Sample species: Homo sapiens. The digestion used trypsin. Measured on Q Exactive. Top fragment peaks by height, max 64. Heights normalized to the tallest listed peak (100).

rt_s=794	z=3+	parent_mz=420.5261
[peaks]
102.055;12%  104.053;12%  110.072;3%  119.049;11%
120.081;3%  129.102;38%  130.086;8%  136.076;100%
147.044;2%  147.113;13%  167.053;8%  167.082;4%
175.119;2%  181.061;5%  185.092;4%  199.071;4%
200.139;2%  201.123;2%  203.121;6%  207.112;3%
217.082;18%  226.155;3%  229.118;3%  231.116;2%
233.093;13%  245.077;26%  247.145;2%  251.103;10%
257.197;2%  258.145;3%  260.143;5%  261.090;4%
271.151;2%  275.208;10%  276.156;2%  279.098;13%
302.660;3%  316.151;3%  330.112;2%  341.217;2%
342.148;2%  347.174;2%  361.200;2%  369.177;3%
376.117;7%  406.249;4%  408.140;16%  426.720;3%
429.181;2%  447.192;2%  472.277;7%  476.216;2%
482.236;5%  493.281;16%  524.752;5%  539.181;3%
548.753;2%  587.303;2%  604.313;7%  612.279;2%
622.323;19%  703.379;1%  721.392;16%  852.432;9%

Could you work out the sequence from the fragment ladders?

The precursor at m/z 420.5261 with charge 3+ has a neutral mass of 1258.556 Da.

y series, read from the C-terminus, beginning at water plus a proton (19.018):
y1 147.113: +128.095 = K
y2 275.208: +128.095 = K
y3 406.249: +131.041 = M
y4 493.281: +87.032 = S
y5 622.323: +129.042 = E
y6 721.392: +99.069 = V
y7 852.432: +131.040 = M
From: last y ion; to: whole peptide (MH+); difference: 407.13 = residues not identified by this step

b ions in order from the N-terminus, measured from a proton (1.007):
b2 279.098: +278.091 = a gap that could be D + Y, or F + M, or M + M(+15.99)
b3 408.140: +129.042 = E
b4 539.181: +131.041 = M

Sequence with mass gaps: <278.091>EMVESMKK.

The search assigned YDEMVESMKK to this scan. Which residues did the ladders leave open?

278.091 = YD (calculated 278.090)
Whole peptide: calculated 1258.557 Da, measured 1258.556.

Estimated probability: 99%
Marked peaks:
- immonium E, 102.055
- immonium M, 104.053
- y1-H2O, 129.102
- y1-NH3, 130.086
- immonium Y, 136.076
- y1, 147.113
- int ES-H2O, 199.071
- int VE-CO, 201.123
- int MV-CO, 203.121
- int ES, 217.082
- int VE, 229.118
- int MV, 231.116
- int DE, 245.077
- y4++, 247.145
- a2, 251.103
- y2-H2O, 257.197
- int MK, 260.143
- b2-H2O, 261.090
- y2, 275.208
- b2, 279.098
- y5-H2O++, 302.660
- int VES, 316.151
- int SMK, 347.174
- y6++, 361.200
- int DEM, 376.117
- y3, 406.249
- b3, 408.140
- y7++, 426.720
- int MVES, 447.192
- int ESMK, 476.216
- y8-H2O++, 482.236
- y4, 493.281
- b4, 539.181
- y9++, 548.753
- y5-H2O, 604.313
- y5, 622.323
- y6-H2O, 703.379
- y6, 721.392
- y7, 852.432